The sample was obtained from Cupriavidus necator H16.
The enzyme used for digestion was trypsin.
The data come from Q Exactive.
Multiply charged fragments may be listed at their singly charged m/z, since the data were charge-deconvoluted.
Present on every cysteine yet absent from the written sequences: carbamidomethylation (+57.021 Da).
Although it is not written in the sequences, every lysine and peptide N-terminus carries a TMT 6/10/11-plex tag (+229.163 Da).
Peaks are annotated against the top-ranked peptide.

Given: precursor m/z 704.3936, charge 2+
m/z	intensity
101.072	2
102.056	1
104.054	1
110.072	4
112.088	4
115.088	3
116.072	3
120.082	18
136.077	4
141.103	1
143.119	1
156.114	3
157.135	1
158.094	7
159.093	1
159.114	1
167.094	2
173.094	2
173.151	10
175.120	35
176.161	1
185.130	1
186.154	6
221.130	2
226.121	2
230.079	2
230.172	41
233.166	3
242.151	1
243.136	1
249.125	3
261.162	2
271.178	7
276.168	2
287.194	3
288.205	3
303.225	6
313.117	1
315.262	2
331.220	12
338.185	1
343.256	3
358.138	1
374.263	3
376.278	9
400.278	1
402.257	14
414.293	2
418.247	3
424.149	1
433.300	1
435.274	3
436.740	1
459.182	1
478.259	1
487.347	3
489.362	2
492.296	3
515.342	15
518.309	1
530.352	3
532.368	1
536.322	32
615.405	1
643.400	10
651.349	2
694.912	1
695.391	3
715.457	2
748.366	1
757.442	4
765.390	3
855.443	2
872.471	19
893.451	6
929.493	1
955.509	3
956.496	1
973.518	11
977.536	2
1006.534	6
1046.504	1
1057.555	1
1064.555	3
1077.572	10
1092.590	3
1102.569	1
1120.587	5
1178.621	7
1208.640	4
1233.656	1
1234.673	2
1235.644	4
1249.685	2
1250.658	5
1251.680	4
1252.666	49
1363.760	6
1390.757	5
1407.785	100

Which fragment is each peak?
y1 +R (175.120), y2 +L (288.205), y3 +F (435.274), y4 +T (536.322), y5 +D (651.349), y6 +N (765.390), y7 +Q (893.451), y8 +L (1006.534), y9 +A (1077.572), b1 +T (331.220), b2 +A (402.257), b3 +L (515.342), b4 +Q (643.400), b5 +N (757.442), b6 +D (872.471), b7 +T (973.518), b8 +F (1120.587), y1-NH3 (158.094), y2-NH3 (271.178), y3-NH3 (418.247), y4-H2O (518.309), y6-NH3 (748.366), b6-NH3 (855.443), b7-H2O (955.509), b7-NH3 (956.496), b8-H2O (1102.569), a1 (303.225), a2 (374.263), a3 (487.347), a4 (615.405), a8 (1092.590), precursor-H2O^2+ (695.391), precursor (1407.785), int(AL-CO) (157.135), int(AL) (185.130), int(TF-CO) (221.130), int(ND) (230.079), int(FL-CO) (233.166), int(LQ) (242.151), int(TF) (249.125), int(FL) (261.162), int(QND) (358.138), int(QNDT) (459.182), immonium Q (101.072), immonium R-NH3 (112.088), immonium F (120.082), tag ion (230.172)

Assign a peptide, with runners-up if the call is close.
TALQNDTFLR (prob. 99%)

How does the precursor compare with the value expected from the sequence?
Taking 704.3933 as the calculated m/z, the error equals +0.4 ppm.

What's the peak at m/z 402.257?
The ion b2 gives the peak at m/z 402.257; it corresponds to the first 2 residues (TA), charge 1+.

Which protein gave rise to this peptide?
Uroporphyrinogen decarboxylase (hemE, Q0K5N1), residues 2 to 11.

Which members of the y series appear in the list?
y1, y2, y3, y4, y5, y6, y7, y8 and y9.